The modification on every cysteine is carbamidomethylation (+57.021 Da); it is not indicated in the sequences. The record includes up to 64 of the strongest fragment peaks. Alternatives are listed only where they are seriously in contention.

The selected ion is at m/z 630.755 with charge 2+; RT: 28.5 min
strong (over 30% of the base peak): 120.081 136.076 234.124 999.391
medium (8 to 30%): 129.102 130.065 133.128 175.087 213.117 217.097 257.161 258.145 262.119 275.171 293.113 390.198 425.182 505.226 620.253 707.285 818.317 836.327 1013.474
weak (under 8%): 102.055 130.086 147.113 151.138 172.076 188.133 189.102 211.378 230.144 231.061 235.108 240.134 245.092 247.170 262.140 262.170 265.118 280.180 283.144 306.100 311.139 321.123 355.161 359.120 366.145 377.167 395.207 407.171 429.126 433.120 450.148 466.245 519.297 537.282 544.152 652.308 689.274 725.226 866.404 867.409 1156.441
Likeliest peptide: NFYESDDDQK (99%)
Mods: none
Elemental formula: C53H73N13O23
Intensity explained: 69%
Bond coverage: 8 of 9
Neutral mass: 1259.495 Da
Stretches of unproven order: N1-F2
Identified fragments:
immonium E 102.055
immonium F 120.081
y1-H2O 129.102
y1-NH3 130.086
immonium Y 136.076
y1 147.113
int(DD) 231.061
a2 234.124
b2-NH3 245.092
y2-H2O 257.161
y2-NH3 258.145
b2 262.119
int(YE-CO) 265.118
y2 275.171
int(FY-CO) 283.144
int(YE) 293.113
int(FY) 311.139
int(DDQ) 359.120
y3 390.198
b3-H2O 407.171
b3 425.182
int(SDDD) 433.120
y4 505.226
y5 620.253
y6-H2O 689.274
y6 707.285
y7-H2O 818.317
y7 836.327
y8 999.391

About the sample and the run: The sample material stems from Homo sapiens. The sample: material: T lymphocyte nuclei; extract: TiO2 phosphopeptide enrichment; silac mix: resting vs IL-2 stimulated 5 min. Digestion: trypsin. Peptide fragmentation: HCD.